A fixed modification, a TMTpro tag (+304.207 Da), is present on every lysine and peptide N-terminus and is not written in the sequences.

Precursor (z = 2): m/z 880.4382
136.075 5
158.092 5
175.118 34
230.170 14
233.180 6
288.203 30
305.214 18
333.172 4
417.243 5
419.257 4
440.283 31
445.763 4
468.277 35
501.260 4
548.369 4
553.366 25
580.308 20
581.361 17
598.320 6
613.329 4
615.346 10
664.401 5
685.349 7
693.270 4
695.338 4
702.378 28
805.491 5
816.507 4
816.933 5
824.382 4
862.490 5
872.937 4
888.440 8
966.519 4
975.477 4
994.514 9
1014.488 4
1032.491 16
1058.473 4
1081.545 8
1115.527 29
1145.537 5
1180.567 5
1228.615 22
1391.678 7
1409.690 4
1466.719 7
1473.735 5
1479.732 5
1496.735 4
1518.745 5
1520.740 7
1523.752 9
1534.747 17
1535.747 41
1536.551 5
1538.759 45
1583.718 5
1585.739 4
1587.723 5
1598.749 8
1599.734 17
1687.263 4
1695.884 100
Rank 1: YIM(+15.99)GSGESPTELR
Posterior probability: 90%
Molecular formula: C69[13C]7H123N17[15N]2O26S
Theoretical neutral mass: 1758.8783 Da
Mass error: -9.3 ppm
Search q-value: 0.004
Source protein: Putative GTP-binding protein 6 (Gtpbp6, Q3U6U5)
Residues: 238-250
Taxon: Mus musculus
Precursor neutral mass: 1758.862 Da
Order not fixed by the main ion series: G6-E7, P9-T10
Annotation:
136.075 5 Y immonium
158.092 5 y1-NH3
175.118 34 y1
230.170 14 ?
233.180 6 ?
288.203 30 y2
305.214 18 tag ion
333.172 4 ?
417.243 5 y3
419.257 4 ?
440.283 31 a1
445.763 4 ?
468.277 35 b1
501.260 4 y4-NH3
548.369 4 ?
553.366 25 a2
580.308 20 ?
581.361 17 b2
598.320 6 y5-NH3
613.329 4 ?
615.346 10 y5
664.401 5 b3-CH4SO
685.349 7 y6-NH3
693.270 4 ?
695.338 4 ?
702.378 28 y6
805.491 5 ?
816.507 4 ?
816.933 5 ?
824.382 4 ?
862.490 5 ?
872.937 4 ?
888.440 8 y8
966.519 4 ?
975.477 4 y9
994.514 9 b7-CH4SO
1014.488 4 y10-H2O
1032.491 16 y10
1058.473 4 ?
1081.545 8 b8-CH4SO
1115.527 29 y11-CH4SO
1145.537 5 b8
1180.567 5 ?
1228.615 22 y12-CH4SO
1391.678 7 ?
1409.690 4 ?
1466.719 7 ?
1473.735 5 ?
1479.732 5 ?
1496.735 4 ?
1518.745 5 ?
1520.740 7 ?
1523.752 9 ?
1534.747 17 ?
1535.747 41 ?
1536.551 5 ?
1538.759 45 ?
1583.718 5 ?
1585.739 4 ?
1587.723 5 ?
1598.749 8 ?
1599.734 17 ?
1687.263 4 ?
1695.884 100 ?

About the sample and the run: The sample is from Mus musculus. Sample conditions: strain: C57BL/6J; genotype: wild type; mixed in run: ages 6, 15, 24 and 30 months. Protease used: trypsin. Measurements were performed with Orbitrap Fusion Lumos as the instrument.